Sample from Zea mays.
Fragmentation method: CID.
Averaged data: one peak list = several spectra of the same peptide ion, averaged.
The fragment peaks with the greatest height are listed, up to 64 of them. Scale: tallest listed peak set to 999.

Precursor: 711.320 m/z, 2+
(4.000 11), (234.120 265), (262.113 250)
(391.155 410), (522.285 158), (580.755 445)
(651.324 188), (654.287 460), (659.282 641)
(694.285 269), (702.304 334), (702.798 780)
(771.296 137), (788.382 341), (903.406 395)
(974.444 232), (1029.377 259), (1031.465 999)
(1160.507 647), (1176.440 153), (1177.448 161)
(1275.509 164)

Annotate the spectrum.
a(2) 234.120
b(2) 262.113
b(3) 391.155
y(4) 522.285
y(10)^2 580.755
y(5) 651.324
y(11)^2 654.287
p-18^2 702.304
p-17^2 702.798
b(7) 771.296
y(6) 788.382
y(7) 903.406
y(8) 974.444
b(9) 1029.377
y(9) 1031.465
y(10) 1160.507
b(10) 1176.440
b(10) 13C 1177.448
b(11) 1275.509

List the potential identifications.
{"NFEGADHEEFVK": "confident"}

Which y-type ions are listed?
y4, y5, y6, y7, y8, y9, y10 and y11.

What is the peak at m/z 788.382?
For m/z 788.382, the assignment is y(6): the last 6 residues (HEEFVK), charge 1+.

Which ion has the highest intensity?
m/z 1031.465 is identified as y(9), representing the last 9 residues (GADHEEFVK), charge 1+.